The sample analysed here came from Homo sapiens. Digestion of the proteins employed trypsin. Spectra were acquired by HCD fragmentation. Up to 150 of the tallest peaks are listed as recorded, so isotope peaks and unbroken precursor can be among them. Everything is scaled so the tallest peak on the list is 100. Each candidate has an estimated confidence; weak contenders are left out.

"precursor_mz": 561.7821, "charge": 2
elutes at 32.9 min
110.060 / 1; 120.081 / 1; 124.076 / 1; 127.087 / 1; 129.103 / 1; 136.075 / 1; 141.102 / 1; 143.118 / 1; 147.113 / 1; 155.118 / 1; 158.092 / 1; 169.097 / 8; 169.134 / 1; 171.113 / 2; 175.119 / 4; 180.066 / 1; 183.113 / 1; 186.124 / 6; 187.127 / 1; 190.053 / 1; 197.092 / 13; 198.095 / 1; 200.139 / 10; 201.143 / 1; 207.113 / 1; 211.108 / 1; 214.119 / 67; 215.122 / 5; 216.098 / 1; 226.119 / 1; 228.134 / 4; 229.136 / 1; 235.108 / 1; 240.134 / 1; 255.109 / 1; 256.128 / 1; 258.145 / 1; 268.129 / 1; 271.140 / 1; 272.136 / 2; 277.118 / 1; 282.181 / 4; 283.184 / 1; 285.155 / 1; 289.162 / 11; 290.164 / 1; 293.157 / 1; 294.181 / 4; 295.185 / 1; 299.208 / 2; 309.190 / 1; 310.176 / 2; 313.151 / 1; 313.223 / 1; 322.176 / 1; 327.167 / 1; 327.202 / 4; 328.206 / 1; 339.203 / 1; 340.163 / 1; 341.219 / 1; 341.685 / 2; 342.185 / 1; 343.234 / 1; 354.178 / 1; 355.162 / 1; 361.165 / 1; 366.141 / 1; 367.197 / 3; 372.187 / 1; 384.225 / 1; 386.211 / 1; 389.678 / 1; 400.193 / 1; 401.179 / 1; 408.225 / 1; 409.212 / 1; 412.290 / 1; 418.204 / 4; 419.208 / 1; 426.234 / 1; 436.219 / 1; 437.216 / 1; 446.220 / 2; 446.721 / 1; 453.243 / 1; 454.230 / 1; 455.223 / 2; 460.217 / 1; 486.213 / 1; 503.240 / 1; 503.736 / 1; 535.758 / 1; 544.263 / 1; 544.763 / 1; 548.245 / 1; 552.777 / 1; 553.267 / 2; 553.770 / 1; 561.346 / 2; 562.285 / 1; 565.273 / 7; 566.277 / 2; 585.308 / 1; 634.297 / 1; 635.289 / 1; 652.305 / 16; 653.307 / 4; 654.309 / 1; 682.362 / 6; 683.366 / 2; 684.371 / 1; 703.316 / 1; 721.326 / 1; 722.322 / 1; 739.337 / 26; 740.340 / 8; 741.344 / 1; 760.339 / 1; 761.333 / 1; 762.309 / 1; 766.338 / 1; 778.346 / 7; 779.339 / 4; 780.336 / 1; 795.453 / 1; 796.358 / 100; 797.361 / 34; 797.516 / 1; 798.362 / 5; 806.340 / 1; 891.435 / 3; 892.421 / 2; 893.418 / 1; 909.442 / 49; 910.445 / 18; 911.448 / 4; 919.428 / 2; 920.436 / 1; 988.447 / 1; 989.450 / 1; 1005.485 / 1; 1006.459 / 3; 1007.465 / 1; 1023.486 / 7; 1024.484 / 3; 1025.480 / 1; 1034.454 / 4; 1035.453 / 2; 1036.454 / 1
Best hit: VNIGSSFENR
ID confidence: 99%
Elemental formula: C47H75N15O17
Monoisotopic mass: 1121.5465 Da
Backbone bonds with an ion: 9 of 9
Protein match: Carboxypeptidase A2 (CPA2, P48052)
Residues: 147-156
Measured neutral mass: 1121.550 Da
Peak assignments: imm(F) = 120.081; int IG-CO = 143.118; y1-NH3 = 158.092; int IG = 171.113; y1 = 175.119; a2 = 186.124; a2 iso1 = 187.127; b2-NH3 = 197.092; b2-NH3 iso1 = 198.095; int NI-CO = 200.139; int NI-CO iso1 = 201.143; int SF-CO = 207.113; b2 = 214.119; b2 iso1 = 215.122; int NI = 228.134; int NI iso1 = 229.136; int SF = 235.108; int IGS-H2O = 240.134; int IGS = 258.145; y2-NH3 = 272.136; int FE = 277.118; int NIG = 285.155; y2 = 289.162; y2 iso1 = 290.164; a3 = 299.208; b3-H2O = 309.190; b3-NH3 = 310.176; b3 = 327.202; b3 iso1 = 328.206; y6-H2O++ = 361.165; b4-NH3 = 367.197; int NIGS = 372.187; b4 = 384.225; y7-H2O++ = 389.678; y3-H2O = 400.193; y3-NH3 = 401.179; y3 = 418.204; y3 iso1 = 419.208; y8-H2O++ = 446.220; y8-H2O++ iso1 = 446.721; b5-H2O = 453.243; b5-NH3 = 454.230; y8++ = 455.223; y9-H2O++ = 503.240; y9-NH3++ = 503.736; y4-NH3 = 548.245; prec-H2O++ = 552.777; prec-NH3++ = 553.267; prec-NH3++ iso1 = 553.770; y4 = 565.273; y4 iso1 = 566.277; y5-H2O = 634.297; y5 = 652.305; y5 iso1 = 653.307; y5 iso2 = 654.309; y6-H2O = 721.326; y6 = 739.337; y6 iso1 = 740.340; y6 iso2 = 741.344; y7-H2O = 778.346; y7-NH3 = 779.339; y7-NH3 iso1 = 780.336; y7 = 796.358; y7 iso1 = 797.361; y7 iso2 = 798.362; y8-H2O = 891.435; y8-NH3 = 892.421; y8-NH3 iso1 = 893.418; y8 = 909.442; y8 iso1 = 910.445; y8 iso2 = 911.448; y9-NH3 = 1006.459; y9-NH3 iso1 = 1007.465; y9 = 1023.486; y9 iso1 = 1024.484; y9 iso2 = 1025.480